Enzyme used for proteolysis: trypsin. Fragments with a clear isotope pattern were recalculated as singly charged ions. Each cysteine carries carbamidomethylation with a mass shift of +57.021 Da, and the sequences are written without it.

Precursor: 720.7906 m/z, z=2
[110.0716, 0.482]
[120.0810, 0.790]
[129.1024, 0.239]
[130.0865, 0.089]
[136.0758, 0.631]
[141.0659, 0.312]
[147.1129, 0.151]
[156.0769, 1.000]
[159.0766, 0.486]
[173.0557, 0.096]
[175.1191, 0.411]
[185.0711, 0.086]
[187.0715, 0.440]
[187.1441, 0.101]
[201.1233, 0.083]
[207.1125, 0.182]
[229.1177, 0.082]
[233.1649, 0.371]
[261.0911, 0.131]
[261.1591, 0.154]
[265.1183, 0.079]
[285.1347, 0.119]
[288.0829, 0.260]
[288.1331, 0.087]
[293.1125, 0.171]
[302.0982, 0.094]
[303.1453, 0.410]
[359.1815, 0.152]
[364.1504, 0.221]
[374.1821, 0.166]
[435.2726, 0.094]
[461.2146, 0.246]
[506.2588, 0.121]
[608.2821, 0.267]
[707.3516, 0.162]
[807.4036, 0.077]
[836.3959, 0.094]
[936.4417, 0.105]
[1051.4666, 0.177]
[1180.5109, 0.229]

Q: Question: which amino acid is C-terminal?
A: Histidine, H.

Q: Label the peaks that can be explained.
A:
ion	m/z
y1	156.0769
y2	303.1453
y3	374.1821
y4	461.2146
y5	608.2821
y6	707.3516
y7	836.3959
b2	187.0715
b3	302.0982
y2-H2O	285.1347
a2	159.0766
int(DG)	173.0557
int(EV-CO)	201.1233
int(EV)	229.1177
int(ME)	261.0911
int(DGD)	288.0829
imm(H)	110.0716
imm(F)	120.0810

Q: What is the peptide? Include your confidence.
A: GEDGDMEVFSAFH (prob. 99%)

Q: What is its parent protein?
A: 97 kDa heat shock protein isoform X1 (LOC118263319, A0A9R0E939, Spodoptera frugiperda), residues 414 to 426 (other genes whose proteins hold it: 2).

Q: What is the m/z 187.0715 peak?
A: At m/z 187.0715 the ion is b2, which denotes the first 2 residues (GE), charge 1+.

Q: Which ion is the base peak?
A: m/z: 156.0769 | Ion: y1 | Description: the last residue (H), charge 1+

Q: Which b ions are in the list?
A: b2 and b3.